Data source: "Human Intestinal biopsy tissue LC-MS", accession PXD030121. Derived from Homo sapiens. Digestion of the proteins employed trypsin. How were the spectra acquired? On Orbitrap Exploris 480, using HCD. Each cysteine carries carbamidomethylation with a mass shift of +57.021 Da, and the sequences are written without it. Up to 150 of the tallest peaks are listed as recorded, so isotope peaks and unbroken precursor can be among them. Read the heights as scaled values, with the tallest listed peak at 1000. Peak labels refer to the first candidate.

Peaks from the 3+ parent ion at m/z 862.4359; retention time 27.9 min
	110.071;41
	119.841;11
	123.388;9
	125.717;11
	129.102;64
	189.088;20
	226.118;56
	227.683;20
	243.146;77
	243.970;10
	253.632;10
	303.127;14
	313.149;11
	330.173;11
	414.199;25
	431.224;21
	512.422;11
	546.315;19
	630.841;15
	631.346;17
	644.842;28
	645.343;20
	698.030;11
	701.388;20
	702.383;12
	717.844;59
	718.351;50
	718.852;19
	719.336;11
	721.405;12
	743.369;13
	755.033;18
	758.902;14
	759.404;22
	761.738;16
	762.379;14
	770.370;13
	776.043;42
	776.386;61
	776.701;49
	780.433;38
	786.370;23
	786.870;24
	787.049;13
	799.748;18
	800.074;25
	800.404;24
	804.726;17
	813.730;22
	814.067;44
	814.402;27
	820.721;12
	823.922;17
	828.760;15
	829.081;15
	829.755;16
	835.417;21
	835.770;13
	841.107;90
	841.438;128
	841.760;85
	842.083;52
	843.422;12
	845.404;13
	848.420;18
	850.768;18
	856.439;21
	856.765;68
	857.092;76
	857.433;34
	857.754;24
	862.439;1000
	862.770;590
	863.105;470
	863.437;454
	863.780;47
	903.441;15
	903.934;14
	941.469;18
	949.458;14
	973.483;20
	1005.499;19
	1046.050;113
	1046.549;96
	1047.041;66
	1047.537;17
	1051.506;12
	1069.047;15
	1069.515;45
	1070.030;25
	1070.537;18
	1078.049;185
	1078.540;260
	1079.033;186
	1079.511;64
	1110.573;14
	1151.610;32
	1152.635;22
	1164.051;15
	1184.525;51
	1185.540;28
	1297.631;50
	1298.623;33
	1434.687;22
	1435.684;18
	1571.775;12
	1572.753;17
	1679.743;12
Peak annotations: y5 = 546.315, y7 +PH = 780.433, y9 +EC = 1069.515, y10 +D = 1184.525, y11 +L = 1297.631, y12 +H = 1434.687, y12^2+ = 717.844, y13^2+ +H = 786.370, y18^2+ = 1078.049, y20^3+ +NK = 799.748, y21^3+ +S = 828.760, b2 +TS = 189.088, b3 +N = 303.127, b4 +K = 431.224, b10 = 1151.610, b11^2+ +H = 644.842, b12^2+ +L = 701.388, b13^2+ +D = 758.902, b15^2+ +EC = 903.441, y1-H2O = 129.102, y9-H2O = 1051.506, y18-CH4SO^2+ = 1046.050, y18-H2O^2+ = 1069.047, b4-NH3 = 414.199, prec-CH4SO^3+ = 841.107, prec-H2O^3+ = 856.439, prec-NH3^3+ = 856.765, prec^3+ = 862.439, internal PLM(ox)IIH = 721.405, imm H = 110.071, b11^2+ iso1 = 645.343, y12^2+ iso1 = 718.351, y12^2+ iso2 = 718.852, b13^2+ iso1 = 759.404, y13^2+ iso1 = 786.870, prec-CH4SO^3+ iso1 = 841.438, prec-NH3^3+ iso1 = 857.092, prec-NH3^3+ iso2 = 857.433, prec^3+ iso1 = 862.770, prec^3+ iso2 = 863.105, prec^3+ iso3 = 863.437, y18-CH4SO^2+ iso1 = 1046.549, y11 iso1 = 1298.623, y12 iso1 = 1435.684
Potential peptides:
1. TSNKPLM(ox)IIHHLDECPHSQALK | 0.90
Modifications: oxidation on M7 | Elemental formula: C111H181N33O34S2 | Monoisotopic mass: 2584.2890 Da | Error: -1.2 ppm | Bonds covered: 11 of 21 | Measured neutral mass: 2584.286 Da